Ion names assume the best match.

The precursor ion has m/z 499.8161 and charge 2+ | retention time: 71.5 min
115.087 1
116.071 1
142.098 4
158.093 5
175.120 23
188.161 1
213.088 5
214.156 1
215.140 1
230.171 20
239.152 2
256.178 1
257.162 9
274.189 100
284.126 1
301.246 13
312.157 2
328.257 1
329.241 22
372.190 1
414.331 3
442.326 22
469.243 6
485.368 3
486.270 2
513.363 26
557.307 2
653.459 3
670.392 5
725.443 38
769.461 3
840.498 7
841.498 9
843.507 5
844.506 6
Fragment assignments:
158.093: y1-NH3+
175.120: y1+
213.088: internal PD
230.171: tag ion
256.178: y2-H2O+
257.162: y2-NH3+
274.189: y2+
284.126: internal APD
301.246: a1+
312.157: internal PDV
329.241: b1+
372.190: y3-NH3+
414.331: a2+
442.326: b2+
469.243: y4-NH3+
485.368: a3+
486.270: y4+
513.363: b3+
557.307: y5+
670.392: y6+
725.443: b5+
Assignment: [TMT6plex]-VLAPDVR
ID confidence: 0.98
Modifications: a TMT 6/10/11-plex tag on the N-terminus; Molecular formula: C42[13C]4H80N11[15N]O12; Theoretical neutral mass: 997.6123 Da; From protein: Short-chain dehydrogenase/reductase SDR (Dhaf_3341, B8G2K9); Order not fixed by the main ion series: P4-D5

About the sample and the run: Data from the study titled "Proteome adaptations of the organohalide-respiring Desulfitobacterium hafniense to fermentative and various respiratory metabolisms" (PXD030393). The sample is from Desulfitobacterium hafniense DCB-2. Sample details: strain: DCB-2; material: cells; extract: OFF-Gel peptide fraction; fraction: 04. The digestion used trypsin. Instrument used: Orbitrap Fusion Lumos. Fragmentation used: HCD.